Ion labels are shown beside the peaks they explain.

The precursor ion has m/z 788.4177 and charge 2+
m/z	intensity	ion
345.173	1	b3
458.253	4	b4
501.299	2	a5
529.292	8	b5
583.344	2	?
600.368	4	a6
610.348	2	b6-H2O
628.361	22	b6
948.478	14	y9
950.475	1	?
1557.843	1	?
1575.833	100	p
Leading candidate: KDTIAVPSNGYAAIR
Estimated confidence: 90%
Calculated mass: 1574.8417 Da; Precursor error: -13.2 ppm; Explained intensity: 97%; Backbone bonds with an ion: 4 of 14; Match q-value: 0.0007; Protein: Laccase BP76 (A0A0S3AND7); Position in protein: 587-601; Measured neutral mass: 1574.821 Da; Stretches of unproven order: K1-T3, P7-R15

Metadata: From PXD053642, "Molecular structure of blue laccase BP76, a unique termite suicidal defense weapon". The sample was taken from Neocapritermes taracua. Conditions of this sample: material: purified blue laccase BP76 protein; extract: LysC and trypsin digest. The enzyme used for digestion was trypsin. Acquisition was done on timsTOF SCP.